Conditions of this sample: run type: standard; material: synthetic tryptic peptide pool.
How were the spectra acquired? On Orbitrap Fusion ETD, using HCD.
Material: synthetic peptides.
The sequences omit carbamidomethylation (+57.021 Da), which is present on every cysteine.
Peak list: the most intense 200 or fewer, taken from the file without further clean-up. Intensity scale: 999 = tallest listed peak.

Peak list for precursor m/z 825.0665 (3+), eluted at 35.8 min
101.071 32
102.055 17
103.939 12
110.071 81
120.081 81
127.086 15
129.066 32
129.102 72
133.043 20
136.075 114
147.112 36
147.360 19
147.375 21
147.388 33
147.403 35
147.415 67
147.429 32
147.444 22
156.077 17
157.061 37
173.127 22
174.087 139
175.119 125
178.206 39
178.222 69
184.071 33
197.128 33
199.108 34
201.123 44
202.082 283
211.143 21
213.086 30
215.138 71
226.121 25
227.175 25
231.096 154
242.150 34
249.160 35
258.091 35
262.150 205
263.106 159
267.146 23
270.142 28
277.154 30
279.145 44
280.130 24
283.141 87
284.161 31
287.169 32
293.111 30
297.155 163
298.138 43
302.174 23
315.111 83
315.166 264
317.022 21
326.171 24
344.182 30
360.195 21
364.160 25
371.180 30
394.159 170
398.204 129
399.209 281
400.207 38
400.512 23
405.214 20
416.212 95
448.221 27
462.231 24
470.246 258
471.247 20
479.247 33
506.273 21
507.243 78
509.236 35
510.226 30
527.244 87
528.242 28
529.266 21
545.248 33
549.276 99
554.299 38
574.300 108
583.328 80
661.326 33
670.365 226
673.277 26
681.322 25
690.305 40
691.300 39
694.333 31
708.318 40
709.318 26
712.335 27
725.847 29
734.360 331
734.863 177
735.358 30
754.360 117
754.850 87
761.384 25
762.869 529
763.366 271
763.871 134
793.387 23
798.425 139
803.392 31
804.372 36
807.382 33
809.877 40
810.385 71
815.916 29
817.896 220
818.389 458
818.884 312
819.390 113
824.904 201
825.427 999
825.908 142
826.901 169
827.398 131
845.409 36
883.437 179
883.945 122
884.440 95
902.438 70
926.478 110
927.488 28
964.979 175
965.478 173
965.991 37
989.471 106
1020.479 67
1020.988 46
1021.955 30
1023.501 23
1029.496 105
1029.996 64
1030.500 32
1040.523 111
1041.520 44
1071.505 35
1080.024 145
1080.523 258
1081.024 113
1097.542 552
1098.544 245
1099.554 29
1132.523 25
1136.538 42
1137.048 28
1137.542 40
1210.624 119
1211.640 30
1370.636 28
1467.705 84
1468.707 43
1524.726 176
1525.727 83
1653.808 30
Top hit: NSLTEYIQGPCIGNQQSLAHSR
Probability correct: 99%
Modifications: only the fixed ones | Chemical formula: C103H165N33O36S | Mass error: -1.6 ppm | Cleavages seen: 20 of 21 | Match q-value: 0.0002
Ions assigned:
101.071: imm Q
102.055: imm E
110.071: imm H
133.043: imm C(cam)
136.075: imm Y
173.127: internal SL-28
174.087: a2
175.119: y1
184.071: b2-18
197.128: internal LT-18
201.123: internal SL
202.082: b2
213.086: internal TE-18
215.138: internal LT
231.096: internal TE
242.150: internal IQ
249.160: internal YI-28
258.091: internal PC
262.150: y2
277.154: internal YI
283.141: internal QGP
284.161: internal SLT-18
287.169: a3
293.111: internal EY
297.155: b3-18
298.138: b3-17
302.174: internal SLT
315.111: internal GPC
315.166: b3
326.171: internal LTE-18
344.182: internal LTE
371.180: internal PCI
394.159: internal TEY
398.204: b4-18
399.209: y3
400.207: y3 isotope
405.214: internal YIQ
416.212: b4
462.231: internal YIQG
470.246: y4
471.247: y4 isotope
507.243: internal LTEY
527.244: b5-18
528.242: b5-18 isotope
545.248: b5
549.276: y10^2
583.328: y5
670.365: y6
690.305: b6-18
708.318: b6
709.318: b6 isotope
725.847: y13-17^2
734.360: y13^2
734.863: y13^2 isotope
735.358: y13^2 2nd isotope
754.360: y14-17^2
754.850: y14-17^2 isotope
762.869: y14^2
763.366: y14^2 isotope
763.871: y14^2 2nd isotope
798.425: y7
803.392: b7-18
804.372: b7-17
817.896: y15-18^2
818.389: y15-17^2
818.884: y15-17^2 isotope
819.390: y15-17^2 2nd isotope
826.901: y15^2
827.398: y15^2 isotope
883.437: y16^2
883.945: y16^2 isotope
884.440: y16^2 2nd isotope
926.478: y8
927.488: y8 isotope
964.979: y17^2
965.478: y17^2 isotope
965.991: y17^2 2nd isotope
989.471: b9-17
1020.479: y18-18^2
1020.988: y18-18^2 isotope
1023.501: y9-17
1029.496: y18^2
1029.996: y18^2 isotope
1030.500: y18^2 2nd isotope
1040.523: y9
1041.520: y9 isotope
1071.505: y19-17^2
1080.024: y19^2
1080.523: y10-17
1097.542: y10
1098.544: y10 isotope
1099.554: y10 2nd isotope
1210.624: y11
1211.640: y11 isotope
1370.636: y12
1467.705: y13
1468.707: y13 isotope
1524.726: y14
1525.727: y14 isotope